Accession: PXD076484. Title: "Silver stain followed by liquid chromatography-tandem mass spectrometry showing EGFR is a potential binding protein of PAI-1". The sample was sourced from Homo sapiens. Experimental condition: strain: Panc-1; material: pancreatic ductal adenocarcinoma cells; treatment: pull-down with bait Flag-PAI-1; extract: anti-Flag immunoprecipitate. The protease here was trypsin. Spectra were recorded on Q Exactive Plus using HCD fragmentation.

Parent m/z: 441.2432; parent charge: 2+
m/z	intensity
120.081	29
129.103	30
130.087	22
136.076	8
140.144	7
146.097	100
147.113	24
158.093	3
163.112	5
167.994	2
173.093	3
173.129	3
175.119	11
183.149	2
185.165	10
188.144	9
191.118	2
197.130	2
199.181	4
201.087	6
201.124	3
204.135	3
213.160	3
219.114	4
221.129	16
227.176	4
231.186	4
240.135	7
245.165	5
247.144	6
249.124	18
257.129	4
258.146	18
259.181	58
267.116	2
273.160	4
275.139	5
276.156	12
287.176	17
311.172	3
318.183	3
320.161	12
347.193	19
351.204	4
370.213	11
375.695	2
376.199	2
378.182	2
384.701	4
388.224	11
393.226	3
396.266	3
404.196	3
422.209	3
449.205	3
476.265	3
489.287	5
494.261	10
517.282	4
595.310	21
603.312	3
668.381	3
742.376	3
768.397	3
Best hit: [+26.0157]-IFTFAEK
Estimated confidence: 0.85
Calculated mass: 880.4695 Da
Matched intensity: 57%
Backbone bonds with an ion: 6 of 6
Taxon: Homo sapiens
Neutral mass: 880.472 Da
Residues whose order the peaks leave open: none
Assigned peaks:
m/z 259.18: a2
m/z 129.10: y1-H2O
m/z 120.08: immonium F
m/z 147.11: y1
m/z 130.09: y1-NH3
m/z 595.31: y5
m/z 347.19: y3
m/z 249.12: int. FT
m/z 258.15: y2-H2O
m/z 287.18: b2
m/z 221.13: int. FT-CO
m/z 276.16: y2
m/z 320.16: int. TFA
m/z 370.21: b3-H2O
m/z 388.22: b3
m/z 494.26: y4
m/z 201.09: int. AE
m/z 517.28: b4-H2O
m/z 219.11: int. FA
m/z 173.09: int. AE-CO
m/z 742.38: y6
m/z 449.21: int. TFAE
m/z 191.12: int. FA-CO